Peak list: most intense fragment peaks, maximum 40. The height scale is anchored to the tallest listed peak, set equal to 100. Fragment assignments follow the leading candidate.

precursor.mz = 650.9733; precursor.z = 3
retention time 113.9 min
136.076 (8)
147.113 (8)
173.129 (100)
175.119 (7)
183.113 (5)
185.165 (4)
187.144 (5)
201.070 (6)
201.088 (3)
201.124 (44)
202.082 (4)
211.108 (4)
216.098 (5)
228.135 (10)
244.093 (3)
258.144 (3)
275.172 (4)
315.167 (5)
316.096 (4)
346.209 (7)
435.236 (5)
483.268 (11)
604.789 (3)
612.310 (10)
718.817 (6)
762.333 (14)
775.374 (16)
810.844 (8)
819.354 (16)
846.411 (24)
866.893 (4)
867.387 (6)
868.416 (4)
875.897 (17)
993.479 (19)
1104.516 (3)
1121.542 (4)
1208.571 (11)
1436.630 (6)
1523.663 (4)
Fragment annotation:
- 136.076: immonium Y
- 147.113: y1
- 173.129: a2
- 183.113: b2-H2O
- 201.124: b2
- 202.082: internal-NS
- 216.098: internal-SQ
- 228.135: internal-IN
- 258.144: y2-NH3
- 275.172: y2
- 315.167: internal-INS
- 316.096: internal-SC[Nethylmaleimide]
- 346.209: y3
- 483.268: y4
- 604.789: y10++
- 612.310: y5
- 718.817: y11++
- 762.333: y12++
- 775.374: y6
- 810.844: y13-NH3++
- 819.354: y13++
- 846.411: y7
- 866.893: y14-H2O++
- 867.387: y14-NH3++
- 875.897: y14++
- 993.479: y8
- 1104.516: y9-NH3
- 1121.542: y9
- 1208.571: y10
- 1436.630: y11
- 1523.663: y12
Candidate: TVINSC[Nethylmaleimide]SQFAYEHAQK (99%)
Mods: N-ethylmaleimide on C6
Formula: C85H127N23O28S
Intensity explained: 90%
Observed mass: 1949.898 Da
Residues the ladder does not order: T1-V2

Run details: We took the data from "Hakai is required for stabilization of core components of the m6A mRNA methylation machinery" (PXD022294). Source organism: Drosophila melanogaster. Sample details: strain: S2R+; material: cells; genotype: control knockdown (lacZ dsRNA). Peptides were generated by digestion with trypsin. The peptide ions were fragmented by HCD; the mass spectrometer was Q Exactive Plus.